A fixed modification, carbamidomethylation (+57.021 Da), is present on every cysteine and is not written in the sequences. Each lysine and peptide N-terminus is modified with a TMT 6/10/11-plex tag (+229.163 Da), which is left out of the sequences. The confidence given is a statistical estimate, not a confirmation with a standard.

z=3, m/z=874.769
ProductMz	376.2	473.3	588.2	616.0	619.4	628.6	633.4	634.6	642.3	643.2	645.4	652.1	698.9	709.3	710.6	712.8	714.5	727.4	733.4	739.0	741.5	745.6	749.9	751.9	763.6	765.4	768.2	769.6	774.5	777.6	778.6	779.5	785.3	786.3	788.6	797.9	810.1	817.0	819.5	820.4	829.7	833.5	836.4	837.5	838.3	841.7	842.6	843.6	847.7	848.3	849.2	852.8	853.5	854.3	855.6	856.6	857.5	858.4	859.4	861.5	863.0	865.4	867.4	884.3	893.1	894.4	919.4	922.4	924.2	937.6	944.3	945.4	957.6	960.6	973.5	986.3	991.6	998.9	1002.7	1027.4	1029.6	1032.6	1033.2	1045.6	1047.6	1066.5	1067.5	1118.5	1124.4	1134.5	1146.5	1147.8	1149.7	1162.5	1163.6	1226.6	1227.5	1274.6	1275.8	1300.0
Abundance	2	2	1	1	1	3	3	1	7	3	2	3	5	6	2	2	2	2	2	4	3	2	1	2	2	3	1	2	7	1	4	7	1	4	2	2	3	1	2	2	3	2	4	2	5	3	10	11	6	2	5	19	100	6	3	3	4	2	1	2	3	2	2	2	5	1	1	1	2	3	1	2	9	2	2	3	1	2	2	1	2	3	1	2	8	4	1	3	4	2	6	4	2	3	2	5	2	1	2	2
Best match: LGEGQFGEVHLCEVEGM[Oxidation]EK (prob. 99%)
Calculated mass: 2621.2871 Da; Intensity explained: 22%; Bonds covered: 10 of 18; Taxon: Homo sapiens; Residues whose order the peaks leave open: L1-G7, G16-E18
Assigned peaks: 852.8 = y12++; 843.6 = b13++; 957.6 = b15++; 642.3 = b10++; 709.3 = y4+; 1226.6 = y8+; 893.1 = b14++; 838.3 = y5+; 1066.5 = y7+; 739.0 = y10++; 937.6 = y6+; 376.2 = y1+; 1227.5 = y8+ iso1; 788.6 = y11++; 820.4 = y5-H2O+; 1067.5 = y7+ iso1

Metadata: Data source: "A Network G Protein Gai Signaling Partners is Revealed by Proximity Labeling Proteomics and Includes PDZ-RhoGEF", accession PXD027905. The biological source of the sample is Homo sapiens. The sample was digested using trypsin. How were the spectra acquired? On Orbitrap Fusion, using CID. Fragments were measured at unit resolution, so match them within 0.5 m/z.